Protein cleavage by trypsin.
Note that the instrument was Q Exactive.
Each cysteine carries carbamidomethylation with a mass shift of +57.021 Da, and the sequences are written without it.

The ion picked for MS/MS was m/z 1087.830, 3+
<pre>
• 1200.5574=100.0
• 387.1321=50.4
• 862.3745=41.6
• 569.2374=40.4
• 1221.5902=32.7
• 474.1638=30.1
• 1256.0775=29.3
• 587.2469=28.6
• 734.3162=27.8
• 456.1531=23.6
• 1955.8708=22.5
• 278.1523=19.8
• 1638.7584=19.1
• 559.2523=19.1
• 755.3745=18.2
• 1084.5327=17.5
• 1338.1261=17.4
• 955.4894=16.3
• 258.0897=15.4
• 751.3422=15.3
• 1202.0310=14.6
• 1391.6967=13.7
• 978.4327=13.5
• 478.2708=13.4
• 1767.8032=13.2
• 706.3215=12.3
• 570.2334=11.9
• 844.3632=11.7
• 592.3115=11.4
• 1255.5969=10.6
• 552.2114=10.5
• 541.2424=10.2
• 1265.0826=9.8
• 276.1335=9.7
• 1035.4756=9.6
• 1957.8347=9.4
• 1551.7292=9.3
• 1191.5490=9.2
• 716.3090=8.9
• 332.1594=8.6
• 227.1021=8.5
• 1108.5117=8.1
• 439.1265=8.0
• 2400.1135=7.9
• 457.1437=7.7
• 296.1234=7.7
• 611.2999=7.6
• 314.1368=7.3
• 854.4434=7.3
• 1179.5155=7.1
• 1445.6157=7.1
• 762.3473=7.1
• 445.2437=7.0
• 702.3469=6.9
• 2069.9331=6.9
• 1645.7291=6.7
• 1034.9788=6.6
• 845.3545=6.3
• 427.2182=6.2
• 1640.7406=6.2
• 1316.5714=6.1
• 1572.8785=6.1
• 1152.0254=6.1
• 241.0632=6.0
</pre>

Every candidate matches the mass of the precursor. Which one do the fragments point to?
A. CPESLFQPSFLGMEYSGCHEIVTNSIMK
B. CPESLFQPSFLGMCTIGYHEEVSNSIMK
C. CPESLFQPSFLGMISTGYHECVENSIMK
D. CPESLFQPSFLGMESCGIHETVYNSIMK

Which one? D, CPESLFQPSFLGMESCGIHETVYNSIMK. A count of matched b and y ions gives 19 for A, 18 for B, 18 for C and 27 for D.

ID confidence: 99%
Ion assignments:
- y2+, 278.1523
- y4+, 478.2708
- y5+, 592.3115
- y6+, 755.3745
- y7+, 854.4434
- y8+, 955.4894
- y9+, 1084.5327
- y10+, 1221.5902
- y10++, 611.2999
- y12+, 1391.6967
- y13+, 1551.7292
- y14+, 1638.7584
- y15+, 1767.8032
- y17+, 1955.8708
- y17++, 978.4327
- y18++, 1034.9788
- y19++, 1108.5117
- y20++, 1152.0254
- y21+, 2400.1135
- y21++, 1200.5574
- y23++, 1338.1261
- b2+, 258.0897
- b3+, 387.1321
- b4+, 474.1638
- b5+, 587.2469
- b6+, 734.3162
- b7+, 862.3745
- y21-H2O++, 1191.5490
- y22-NH3++, 1256.0775
- b4-H2O+, 456.1531
- b5-H2O+, 569.2374
- b6-H2O+, 716.3090
- b7-H2O+, 844.3632
- b7-NH3+, 845.3545
- a5+, 559.2523
- a6+, 706.3215
- int(PE), 227.1021
- int(FQ), 276.1335
- int(PES-H2O), 296.1234
- int(PES), 314.1368
- int(PSF), 332.1594
- int(PESL), 427.2182
- int(PSFL), 445.2437
- int(PESLFQ), 702.3469
- y18++ isotope, 1035.4756